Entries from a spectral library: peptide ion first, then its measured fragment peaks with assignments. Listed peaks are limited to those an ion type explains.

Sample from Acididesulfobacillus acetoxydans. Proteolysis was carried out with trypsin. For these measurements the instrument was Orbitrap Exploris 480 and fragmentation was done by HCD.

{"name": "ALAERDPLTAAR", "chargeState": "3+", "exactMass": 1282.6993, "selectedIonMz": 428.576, "peakList": [[753.394, 5, "b7+"], [743.404, 3, "y7+"], [656.337, 6, "b6+"], [628.379, 16, "y6+"], [606.842, 12, "y11++"], [550.299, 100, "y10++"], [541.289, 6, "y10-H2O++"], [514.780, 11, "y9++"], [505.777, 3, "y9-H2O++"], [450.260, 7, "y8++"], [418.248, 19, "y4+"], [317.195, 4, "y3+"], [185.129, 16, "b2+"], [175.120, 16, "y1+"], [158.093, 3, "y1-NH3+"], [157.134, 53, "a2+"]]}
Match confidence: 0.99

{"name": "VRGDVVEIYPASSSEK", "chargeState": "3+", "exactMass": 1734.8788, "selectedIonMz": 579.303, "peakList": [[755.411, 95, "b7+"], [705.345, 100, "y7+"], [626.367, 14, "b6+"], [608.291, 20, "y6+"], [537.257, 10, "y5+"], [527.295, 18, "b5+"], [450.221, 8, "y4+"], [353.176, 39, "y7++"], [147.114, 19, "y1+"], [136.076, 92, "Imm-Y"], [130.087, 10, "y1-NH3+"], [129.103, 55, "y1-H2O+"], [102.056, 13, "Imm-E"]]}
Match confidence: 0.99

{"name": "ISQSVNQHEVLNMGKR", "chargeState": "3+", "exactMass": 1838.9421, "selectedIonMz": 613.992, "peakList": [[1083.582, 21, "y9+"], [946.517, 18, "y8+"], [863.940, 100, "y15++"], [855.422, 22, "y15-NH3++"], [820.425, 30, "y14++"], [817.463, 13, "y7+"], [811.910, 41, "y14-NH3++"], [811.419, 15, "y14-H2O++"], [756.394, 71, "y13++"], [718.407, 17, "y6+"], [713.380, 14, "y12++ iso1"], [712.872, 13, "y12++"], [663.343, 22, "y11++"], [605.318, 29, "y5+"], [201.124, 21, "b2+"], [175.119, 21, "y1+"], [173.130, 19, "a2+"], [101.072, 20, "Imm-Q"]]}
Match confidence: 0.99

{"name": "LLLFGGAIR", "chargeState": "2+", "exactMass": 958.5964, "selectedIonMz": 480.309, "peakList": [[846.528, 15, "y8+"], [733.438, 100, "y7+"], [620.354, 84, "y6+"], [473.285, 52, "y5+"], [416.264, 7, "y4+"], [227.177, 54, "b2+"], [199.181, 58, "a2+"], [175.120, 14, "y1+"], [120.081, 10, "Imm-F"]]}
Match confidence: 0.99